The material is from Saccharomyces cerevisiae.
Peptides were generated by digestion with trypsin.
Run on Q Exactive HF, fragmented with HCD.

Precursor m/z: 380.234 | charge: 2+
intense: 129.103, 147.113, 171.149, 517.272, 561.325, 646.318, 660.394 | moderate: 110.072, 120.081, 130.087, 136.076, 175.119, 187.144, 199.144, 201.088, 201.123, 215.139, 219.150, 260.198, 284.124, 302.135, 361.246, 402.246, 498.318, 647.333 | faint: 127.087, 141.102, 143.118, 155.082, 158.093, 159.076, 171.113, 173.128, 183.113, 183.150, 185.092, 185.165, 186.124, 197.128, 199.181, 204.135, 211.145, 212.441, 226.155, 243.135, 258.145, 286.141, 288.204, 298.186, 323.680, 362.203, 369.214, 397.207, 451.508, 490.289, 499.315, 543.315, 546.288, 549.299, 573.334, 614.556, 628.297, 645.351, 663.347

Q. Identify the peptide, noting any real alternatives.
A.
- VVAETLK	99%

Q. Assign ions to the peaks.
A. 129.103 = y1-H2O, 130.087 = y1-NH3, 147.113 = y1, 171.149 = a2, 199.144 = b2, 260.198 = y2, 284.124 = internal-AET-H2O, 302.135 = internal-AET, 361.246 = y3, 490.289 = y4, 543.315 = y5-H2O, 561.325 = y5, 660.394 = y6

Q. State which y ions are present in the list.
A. y1, y2, y3, y4, y5 and y6.